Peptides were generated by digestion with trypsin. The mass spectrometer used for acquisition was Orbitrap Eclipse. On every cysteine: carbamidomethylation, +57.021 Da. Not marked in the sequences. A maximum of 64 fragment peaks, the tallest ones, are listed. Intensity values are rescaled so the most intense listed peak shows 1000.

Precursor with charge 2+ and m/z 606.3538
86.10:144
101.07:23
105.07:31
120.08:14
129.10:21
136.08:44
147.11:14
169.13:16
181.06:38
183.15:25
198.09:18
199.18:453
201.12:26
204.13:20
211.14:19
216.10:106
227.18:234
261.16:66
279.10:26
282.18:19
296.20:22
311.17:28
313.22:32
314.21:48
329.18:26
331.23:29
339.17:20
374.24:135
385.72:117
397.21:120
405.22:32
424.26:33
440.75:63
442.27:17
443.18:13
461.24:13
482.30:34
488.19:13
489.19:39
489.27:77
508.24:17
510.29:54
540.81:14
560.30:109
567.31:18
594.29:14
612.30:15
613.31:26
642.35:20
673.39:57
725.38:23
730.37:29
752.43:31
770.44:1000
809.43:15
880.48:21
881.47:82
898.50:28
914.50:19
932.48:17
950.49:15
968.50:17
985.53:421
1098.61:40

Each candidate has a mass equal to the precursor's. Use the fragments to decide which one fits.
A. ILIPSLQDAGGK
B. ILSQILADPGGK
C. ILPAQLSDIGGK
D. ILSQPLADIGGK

Answer D: ILSQPLADIGGK. How many b and y ions match? 6 for A, 12 for B, 8 for C and 15 for D.

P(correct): 99%
Interpreted peaks: 86.10 = immonium L/I | 101.07 = immonium Q | 129.10 = y1-H2O | 147.11 = y1 | 183.15 = int PL-CO | 198.09 = int SQ-H2O | 199.18 = a2 | 201.12 = int LS | 204.13 = y2 | 211.14 = int PL | 216.10 = int SQ | 227.18 = b2 | 261.16 = y3 | 282.18 = int PLA | 296.20 = b3-H2O | 311.17 = int LSQ-H2O | 314.21 = b3 | 329.18 = int LSQ | 374.24 = y4 | 385.72 = y8^2+ | 397.21 = int PLAD | 424.26 = b4-H2O | 440.75 = y9-H2O^2+ | 442.27 = b4 | 489.27 = y5 | 510.29 = int PLADI | 540.81 = y11-H2O^2+ | 560.30 = y6 | 567.31 = int PLADIG | 673.39 = y7 | 752.43 = y8-H2O | 770.44 = y8 | 880.48 = y9-H2O | 881.47 = y9-NH3 | 898.50 = y9 | 968.50 = y10-NH3 | 985.53 = y10 | 1098.61 = y11